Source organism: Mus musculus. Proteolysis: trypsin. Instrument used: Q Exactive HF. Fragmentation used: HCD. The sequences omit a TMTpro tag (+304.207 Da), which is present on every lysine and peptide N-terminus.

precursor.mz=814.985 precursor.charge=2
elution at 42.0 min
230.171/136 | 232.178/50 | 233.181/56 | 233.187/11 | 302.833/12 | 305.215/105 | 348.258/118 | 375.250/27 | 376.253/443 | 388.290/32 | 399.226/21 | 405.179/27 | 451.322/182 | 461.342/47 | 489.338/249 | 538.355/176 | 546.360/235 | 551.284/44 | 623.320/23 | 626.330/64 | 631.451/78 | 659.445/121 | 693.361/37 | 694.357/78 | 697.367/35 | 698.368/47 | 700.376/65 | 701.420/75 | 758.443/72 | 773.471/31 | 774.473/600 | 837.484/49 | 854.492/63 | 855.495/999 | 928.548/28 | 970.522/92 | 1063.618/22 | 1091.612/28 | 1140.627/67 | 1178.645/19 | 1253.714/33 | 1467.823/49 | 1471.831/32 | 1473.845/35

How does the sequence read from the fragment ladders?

Precursor m/z 814.985 at 2+ works out to 1627.955 Da neutral mass.

We read the y series from the C-terminus, starting from water plus a proton (19.018):
y1 451.322: +432.304 = K(+304.21)
y2 538.355: +87.033 = S
y3 701.420: +163.065 = Y
y4 758.443: +57.023 = G
y5 855.495: +97.052 = P
y6 970.522: +115.027 = D
y8 1140.627: +170.105 = tentatively A + V, or G + L/I, order unknown
y9 1253.714: +113.087 = L/I
End of the y ladder to MH+: 375.25 = A with the terminal +304.21

The b series goes from the N-terminus, and its starting value is a proton (1.007):
b1 376.253: +375.246 = A with the terminal +304.21
b2 489.338: +113.085 = L/I
b3 546.360: +57.022 = G
b4 659.445: +113.085 = L/I
b5 774.473: +115.028 = D
b7 928.548: +154.075 = tentatively G + P, order unknown
b8 1091.612: +163.064 = Y
b9 1178.645: +87.033 = S
MH+ minus water minus the last b ion: 432.31 = K(+304.21)

This spectrum was matched to AIGIDPGYSK, which has a computed mass of 1627.943 Da. Caveat: nothing in these steps tells L from I.

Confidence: 99%
Explained peaks: 305.215 whole tag; 348.258 a1; 376.253 b1; 399.226 int IGID; 405.179 int PGYS; 451.322 y1; 461.342 a2; 489.338 b2; 538.355 y2; 546.360 b3; 631.451 a4; 659.445 b4; 701.420 y3; 758.443 y4; 774.473 b5; 837.484 y5-H2O; 855.495 y5; 928.548 b7; 970.522 y6; 1063.618 a8; 1091.612 b8; 1140.627 y8; 1178.645 b9; 1253.714 y9